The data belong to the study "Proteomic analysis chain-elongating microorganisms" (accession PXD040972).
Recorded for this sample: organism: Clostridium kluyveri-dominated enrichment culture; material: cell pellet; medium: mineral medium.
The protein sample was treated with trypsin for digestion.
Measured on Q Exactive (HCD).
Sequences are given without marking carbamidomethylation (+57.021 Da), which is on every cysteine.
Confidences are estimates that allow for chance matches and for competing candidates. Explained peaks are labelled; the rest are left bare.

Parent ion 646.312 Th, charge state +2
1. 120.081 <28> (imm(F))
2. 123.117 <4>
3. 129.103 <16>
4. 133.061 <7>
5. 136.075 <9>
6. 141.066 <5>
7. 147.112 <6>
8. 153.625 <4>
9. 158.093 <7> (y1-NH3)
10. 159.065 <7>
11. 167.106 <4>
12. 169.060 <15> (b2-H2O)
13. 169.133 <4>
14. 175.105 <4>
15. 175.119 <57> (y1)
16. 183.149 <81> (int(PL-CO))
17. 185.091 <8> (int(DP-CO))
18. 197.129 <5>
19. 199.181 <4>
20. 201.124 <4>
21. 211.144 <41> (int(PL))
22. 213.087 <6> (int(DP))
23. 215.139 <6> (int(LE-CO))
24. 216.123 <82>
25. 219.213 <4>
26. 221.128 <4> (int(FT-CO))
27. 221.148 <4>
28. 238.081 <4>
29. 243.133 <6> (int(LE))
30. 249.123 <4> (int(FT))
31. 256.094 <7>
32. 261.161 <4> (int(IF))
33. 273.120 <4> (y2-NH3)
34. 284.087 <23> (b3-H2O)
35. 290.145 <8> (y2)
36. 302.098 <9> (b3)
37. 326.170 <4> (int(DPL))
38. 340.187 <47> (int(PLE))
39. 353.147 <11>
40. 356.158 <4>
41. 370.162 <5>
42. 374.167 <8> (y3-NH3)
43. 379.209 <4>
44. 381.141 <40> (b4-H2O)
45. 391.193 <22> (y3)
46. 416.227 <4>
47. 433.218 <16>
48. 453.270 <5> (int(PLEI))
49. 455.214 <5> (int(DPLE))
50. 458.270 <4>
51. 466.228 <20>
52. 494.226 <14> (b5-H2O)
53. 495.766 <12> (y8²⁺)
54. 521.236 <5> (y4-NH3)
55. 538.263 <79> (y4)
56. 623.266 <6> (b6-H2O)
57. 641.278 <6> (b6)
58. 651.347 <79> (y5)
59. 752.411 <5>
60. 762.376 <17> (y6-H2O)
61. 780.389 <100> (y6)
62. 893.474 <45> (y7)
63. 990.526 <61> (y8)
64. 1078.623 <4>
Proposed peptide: EGDPLEIFTDR
Conf.: 99%
Not ruled out: none
Modifications: none | Monoisotopic mass: 1290.6092 Da | Bonds covered: 8 of 10 | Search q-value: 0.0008 | Neutral mass: 1290.609 Da | Residues whose order the peaks leave open: E1-D3